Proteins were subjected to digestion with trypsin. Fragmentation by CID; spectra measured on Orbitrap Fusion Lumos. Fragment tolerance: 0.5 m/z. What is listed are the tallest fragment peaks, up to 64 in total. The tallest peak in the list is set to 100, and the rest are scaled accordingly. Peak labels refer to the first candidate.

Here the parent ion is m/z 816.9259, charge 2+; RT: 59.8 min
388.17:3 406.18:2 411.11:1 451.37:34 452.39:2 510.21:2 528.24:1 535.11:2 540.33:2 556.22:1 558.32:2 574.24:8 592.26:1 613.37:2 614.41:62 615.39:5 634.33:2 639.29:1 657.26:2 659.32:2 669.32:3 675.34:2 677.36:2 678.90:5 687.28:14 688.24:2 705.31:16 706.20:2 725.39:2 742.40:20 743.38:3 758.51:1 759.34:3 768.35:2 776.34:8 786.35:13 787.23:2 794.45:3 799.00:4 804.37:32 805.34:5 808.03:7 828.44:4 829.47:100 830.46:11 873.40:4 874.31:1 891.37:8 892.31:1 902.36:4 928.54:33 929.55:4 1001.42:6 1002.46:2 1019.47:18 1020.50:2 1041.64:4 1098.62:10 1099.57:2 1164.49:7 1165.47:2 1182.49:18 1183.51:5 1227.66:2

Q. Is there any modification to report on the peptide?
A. Yes. Modification list: a TMTpro tag on K11.

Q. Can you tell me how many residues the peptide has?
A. The peptide is 11 residues long.

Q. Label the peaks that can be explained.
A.
* 451.37 = y1 +K(tmtpro)
* 614.41 = y2 +Y
* 742.40 = y3 +Q
* 829.47 = y4 +S
* 928.54 = y5 +V
* 1041.64 = y6 +L
* 1098.62 = y7 +G
* 1227.66 = y8 +E
* 678.90 = y9(2+) +E
* 406.18 = b3 +EFE
* 592.26 = b5 +EG
* 705.31 = b6 +L
* 804.37 = b7 +V
* 891.37 = b8 +S
* 1019.47 = b9 +Q
* 1182.49 = b10 +Y
* 725.39 = y3-NH3
* 388.17 = b3-H2O
* 574.24 = b5-H2O
* 687.28 = b6-H2O
* 786.35 = b7-H2O
* 873.40 = b8-H2O
* 1001.42 = b9-H2O
* 1164.49 = b10-H2O
* 776.34 = a7
* 808.03 = precursor-H2O(2+)
* 452.39 = y1 M+1
* 615.39 = y2 M+1
* 688.24 = b6-H2O M+1
* 706.20 = b6 M+1
* 743.38 = y3 M+1
* 787.23 = b7-H2O M+1
* 805.34 = b7 M+1
* 830.46 = y4 M+1
* 874.31 = b8-H2O M+1
* 892.31 = b8 M+1
* 929.55 = y5 M+1
* 1020.50 = b9 M+1
* 1099.57 = y7 M+1
* 1183.51 = b10 M+1

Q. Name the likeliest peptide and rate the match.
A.
* EFEEGLVSQYK(tmtpro) [very high, 99%]

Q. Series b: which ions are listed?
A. b3, b5, b6, b7, b8, b9 and b10.

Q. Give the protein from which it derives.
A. Nucleolar complex protein 3 homolog (NOC3L, Q8WTT2), residues 296 to 306.

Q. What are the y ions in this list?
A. y1, y2, y3, y4, y5, y6, y7, y8 and y9.

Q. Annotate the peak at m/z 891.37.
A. The peak at m/z 891.37 is assigned to b8, which represents the first 8 residues (EFEEGLVS), charge 1+.